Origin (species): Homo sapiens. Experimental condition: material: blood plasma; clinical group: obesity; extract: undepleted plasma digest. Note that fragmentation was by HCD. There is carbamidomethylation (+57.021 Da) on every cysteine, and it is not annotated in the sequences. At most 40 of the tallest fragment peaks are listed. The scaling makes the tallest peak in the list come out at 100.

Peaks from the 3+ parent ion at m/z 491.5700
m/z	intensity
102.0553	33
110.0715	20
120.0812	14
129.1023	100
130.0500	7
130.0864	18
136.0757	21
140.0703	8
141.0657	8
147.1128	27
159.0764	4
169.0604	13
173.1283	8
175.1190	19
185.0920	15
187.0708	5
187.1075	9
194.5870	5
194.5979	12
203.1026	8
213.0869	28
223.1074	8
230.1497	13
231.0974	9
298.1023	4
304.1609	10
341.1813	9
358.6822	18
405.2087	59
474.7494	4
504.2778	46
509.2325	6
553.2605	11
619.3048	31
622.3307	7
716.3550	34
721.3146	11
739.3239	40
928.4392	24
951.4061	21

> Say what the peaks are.
  175.1190 y(1) +R
  304.1609 y(2) +E
  405.2087 y(3) +T
  504.2778 y(4) +V
  619.3048 y(5) +D
  716.3550 y(6) +P
  358.6822 y(6)++
  928.4392 y(8) +PD
  187.0708 b(2) +EG
  194.5979 y(3)-NH3++
  169.0604 b(2)-H2O
  298.1023 b(3)-H2O
  739.3239 b(7)-H2O
  951.4061 b(9)-H2O
  102.0553 a(1)
  159.0764 a(2)
  185.0920 internal-PD-CO
  203.1026 internal-ET-CO
  213.0869 internal-PD
  230.1497 internal-TK
  231.0974 internal-ET
  341.1813 internal-KPD

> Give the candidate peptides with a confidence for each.
EGETKPDPDVTER
Certainty: 90%

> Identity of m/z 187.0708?
The ion at m/z 187.0708 is b(2), corresponding to the first 2 residues (EG), charge 1+.

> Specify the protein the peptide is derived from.
Hemopexin (HPX, P02790), residues 37 to 49.